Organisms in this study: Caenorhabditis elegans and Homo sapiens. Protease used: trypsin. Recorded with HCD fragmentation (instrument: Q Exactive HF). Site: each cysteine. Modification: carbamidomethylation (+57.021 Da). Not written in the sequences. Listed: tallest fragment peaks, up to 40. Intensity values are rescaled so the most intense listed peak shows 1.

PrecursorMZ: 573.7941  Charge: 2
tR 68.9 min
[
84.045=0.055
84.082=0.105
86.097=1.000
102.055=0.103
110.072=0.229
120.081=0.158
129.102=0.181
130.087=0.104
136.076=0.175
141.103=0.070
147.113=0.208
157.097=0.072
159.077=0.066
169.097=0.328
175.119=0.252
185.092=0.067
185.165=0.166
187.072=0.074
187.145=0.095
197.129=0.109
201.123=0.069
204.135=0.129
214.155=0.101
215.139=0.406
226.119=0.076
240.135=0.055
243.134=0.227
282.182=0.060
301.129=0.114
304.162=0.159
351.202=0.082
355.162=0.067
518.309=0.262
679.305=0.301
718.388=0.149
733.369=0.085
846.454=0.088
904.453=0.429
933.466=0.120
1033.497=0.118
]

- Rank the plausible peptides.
  1. IEGEAEPFVR (99%)

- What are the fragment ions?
  86.10	imm L/I
904.45	y8
215.14	a2
518.31	y4
175.12	y1
243.13	b2
120.08	imm F
718.39	y6
1033.50	y9
102.06	imm E
187.07	internal-EG
159.08	internal-EG-CO
84.05	imm E-H2O

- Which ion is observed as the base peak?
  At m/z 86.097 the ion is imm L/I, which denotes the immonium ion of leucine or isoleucine.